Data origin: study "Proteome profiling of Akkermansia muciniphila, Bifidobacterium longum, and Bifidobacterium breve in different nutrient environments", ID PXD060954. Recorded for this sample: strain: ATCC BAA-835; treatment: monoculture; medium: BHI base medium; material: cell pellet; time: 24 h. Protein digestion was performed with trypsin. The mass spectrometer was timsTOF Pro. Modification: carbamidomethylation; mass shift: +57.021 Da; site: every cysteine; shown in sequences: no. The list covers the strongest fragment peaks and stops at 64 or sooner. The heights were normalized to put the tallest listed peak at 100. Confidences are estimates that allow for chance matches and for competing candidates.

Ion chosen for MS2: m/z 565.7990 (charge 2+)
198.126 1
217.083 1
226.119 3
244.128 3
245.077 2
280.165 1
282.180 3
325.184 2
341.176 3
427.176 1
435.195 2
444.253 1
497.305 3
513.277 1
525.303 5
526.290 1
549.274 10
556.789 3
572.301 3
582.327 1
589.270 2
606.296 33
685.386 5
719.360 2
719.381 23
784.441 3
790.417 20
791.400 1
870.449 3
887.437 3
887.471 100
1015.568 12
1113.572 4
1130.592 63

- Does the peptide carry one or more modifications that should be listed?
  Negative.

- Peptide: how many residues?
  It has 10 residues.

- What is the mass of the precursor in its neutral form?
  The expression (m/z − 1.00728) × 2 evaluates to 1129.583 Da.

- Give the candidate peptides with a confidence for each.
  DKPALGPNYR, 99%

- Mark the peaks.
  b2-18 at 226.119, b2 at 244.128, int. PAL at 282.180, b3 at 341.176, y3-17 at 435.195, a5 at 497.305, b5 at 525.303, y4 at 549.274, precursor-18(2+) at 556.789, b6 at 582.327, y5-17 at 589.270, y5 at 606.296, y6 at 719.381, y7 at 790.417, y8-17 at 870.449, y8 at 887.471, y9 at 1015.568, precursor at 1130.592